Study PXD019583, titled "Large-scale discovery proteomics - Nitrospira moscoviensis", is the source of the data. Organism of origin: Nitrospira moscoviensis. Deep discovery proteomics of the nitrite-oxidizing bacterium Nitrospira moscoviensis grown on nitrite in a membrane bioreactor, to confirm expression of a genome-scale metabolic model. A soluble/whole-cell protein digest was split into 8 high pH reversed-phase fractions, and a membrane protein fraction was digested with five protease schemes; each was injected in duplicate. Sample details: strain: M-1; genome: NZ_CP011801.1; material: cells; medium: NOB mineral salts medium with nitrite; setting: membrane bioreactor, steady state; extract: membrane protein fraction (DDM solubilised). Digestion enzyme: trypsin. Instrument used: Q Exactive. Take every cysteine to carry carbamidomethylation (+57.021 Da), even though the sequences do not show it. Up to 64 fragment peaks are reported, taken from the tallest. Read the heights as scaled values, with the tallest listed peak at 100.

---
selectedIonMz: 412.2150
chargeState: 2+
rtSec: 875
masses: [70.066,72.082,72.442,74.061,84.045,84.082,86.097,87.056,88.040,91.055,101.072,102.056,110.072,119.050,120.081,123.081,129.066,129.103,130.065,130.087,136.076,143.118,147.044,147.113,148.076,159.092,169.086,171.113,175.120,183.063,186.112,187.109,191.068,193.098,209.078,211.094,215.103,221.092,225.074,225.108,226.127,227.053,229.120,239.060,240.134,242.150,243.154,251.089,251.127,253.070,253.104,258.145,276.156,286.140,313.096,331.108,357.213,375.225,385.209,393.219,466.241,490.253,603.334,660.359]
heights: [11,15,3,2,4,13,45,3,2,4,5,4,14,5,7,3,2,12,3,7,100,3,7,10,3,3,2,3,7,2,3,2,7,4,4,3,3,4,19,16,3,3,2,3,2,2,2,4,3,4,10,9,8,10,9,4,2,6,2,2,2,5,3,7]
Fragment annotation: 147.113 -> y1, 276.156 -> y2, 375.225 -> y3, 490.253 -> y4, 603.334 -> y5, 660.359 -> y6, 221.092 -> b2, 129.103 -> y1-H2O, 130.087 -> y1-NH3, 258.145 -> y2-H2O, 357.213 -> y3-H2O, 193.098 -> a2, 143.118 -> internal-GI-CO, 171.113 -> internal-GI, 187.109 -> internal-DV-CO, 215.103 -> internal-DV, 229.120 -> internal-ID, 286.140 -> internal-GID, 385.209 -> internal-GIDV, 72.082 -> immonium V, 84.045 -> immonium E-H2O, 84.082 -> immonium K-NH3, 86.097 -> immonium L/I, 88.040 -> immonium D, 102.056 -> immonium E, 136.076 -> immonium Y
Candidates, best first:
1) YGIDVEK (99%)
Monoisotopic mass: 822.4123 Da | Mass error: +3.8 ppm | Cleavages seen: 6 of 6 | Species: Nitrospira moscoviensis | Observed mass: 822.415 Da | Residues whose order the peaks leave open: none